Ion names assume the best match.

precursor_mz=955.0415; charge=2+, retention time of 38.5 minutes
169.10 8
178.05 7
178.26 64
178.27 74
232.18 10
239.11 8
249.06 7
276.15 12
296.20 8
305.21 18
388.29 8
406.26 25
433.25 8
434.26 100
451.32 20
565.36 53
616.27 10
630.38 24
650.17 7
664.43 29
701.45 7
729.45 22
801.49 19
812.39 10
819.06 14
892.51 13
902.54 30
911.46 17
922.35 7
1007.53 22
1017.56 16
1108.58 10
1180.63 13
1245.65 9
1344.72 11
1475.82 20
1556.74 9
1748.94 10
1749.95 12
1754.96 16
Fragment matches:
m/z 434.26: b(1)
m/z 565.36: y(2)
m/z 902.54: y(5)
m/z 664.43: y(3)
m/z 406.26: a(1)
m/z 630.38: b(3)
m/z 1007.53: b(6)
m/z 729.45: b(4)
m/z 451.32: y(1)
m/z 1475.82: y(10)
m/z 801.49: y(4)
m/z 305.21: cleaved tag
m/z 1017.56: y(6)
m/z 892.51: b(5)
m/z 1180.63: y(7)
m/z 1344.72: b(9)
m/z 1108.58: b(7)
m/z 1245.65: b(8)
m/z 296.20: int PVV
m/z 239.11: int TH
m/z 701.45: a(4)
Proposed peptide: [TMTpro]-EPVVYDTHVNK[TMTpro]
Est. probability: 0.99
Could also be: nothing close
Mods: a TMTpro tag on the N-terminus and a TMTpro tag on K11
Formula: C74[13C]14H139N17[15N]4O25
Calculated mass: 1908.0602 Da
Share of listed intensity explained: 61%
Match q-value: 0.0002
Protein: Titin (Ttn, A2ASS6)
Protein's organism: Mus musculus
Order taken from the database: P2-V3

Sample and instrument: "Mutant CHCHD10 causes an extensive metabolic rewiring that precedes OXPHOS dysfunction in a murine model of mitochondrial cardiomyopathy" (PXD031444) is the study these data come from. Species: Mus musculus. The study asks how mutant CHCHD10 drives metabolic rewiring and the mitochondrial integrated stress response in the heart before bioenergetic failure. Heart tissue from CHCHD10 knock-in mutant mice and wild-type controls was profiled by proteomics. Protease used: trypsin. Data were collected with HCD fragmentation on Orbitrap Fusion Lumos.